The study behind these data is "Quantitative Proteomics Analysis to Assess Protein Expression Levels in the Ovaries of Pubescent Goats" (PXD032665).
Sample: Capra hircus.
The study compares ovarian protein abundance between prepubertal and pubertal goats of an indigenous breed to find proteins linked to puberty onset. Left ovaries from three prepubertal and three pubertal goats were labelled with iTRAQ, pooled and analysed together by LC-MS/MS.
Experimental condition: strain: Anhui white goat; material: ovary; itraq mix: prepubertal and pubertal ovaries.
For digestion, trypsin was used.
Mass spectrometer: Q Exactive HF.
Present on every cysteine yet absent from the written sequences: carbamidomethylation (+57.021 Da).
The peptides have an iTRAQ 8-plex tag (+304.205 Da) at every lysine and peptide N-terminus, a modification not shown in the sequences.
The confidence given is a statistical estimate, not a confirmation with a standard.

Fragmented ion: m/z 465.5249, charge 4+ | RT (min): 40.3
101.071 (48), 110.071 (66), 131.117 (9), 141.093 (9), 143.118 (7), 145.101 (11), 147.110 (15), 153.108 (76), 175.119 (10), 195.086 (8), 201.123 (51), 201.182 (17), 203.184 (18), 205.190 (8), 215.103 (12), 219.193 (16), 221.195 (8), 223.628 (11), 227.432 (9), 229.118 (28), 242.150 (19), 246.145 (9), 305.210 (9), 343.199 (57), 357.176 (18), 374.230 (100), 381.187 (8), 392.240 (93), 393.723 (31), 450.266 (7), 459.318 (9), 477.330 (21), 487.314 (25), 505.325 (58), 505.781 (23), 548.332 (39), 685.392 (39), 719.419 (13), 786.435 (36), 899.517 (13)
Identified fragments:
ion	m/z
y2 +N(-17.03)K	548.33
y3 +H	685.39
y3(2+)	343.20
y4 +T	786.44
y4(2+)	393.72
y5 +L	899.52
y5(2+)	450.27
b1 +S	392.24
b2 +L	505.33
b4 +VD	719.42
y6-NH3(2+)	505.78
b2-H2O	487.31
a2	477.33
internal DL-CO	201.12
internal VD	215.10
internal DL	229.12
internal LQ	242.15
internal DLQ	357.18
imm Q	101.07
imm H	110.07
intact tag	305.21
Rank 1: SLVDLQLTHN(-17.03)K
Probability correct: 75%
Competing matches: none
Observed mass: 1858.070 Da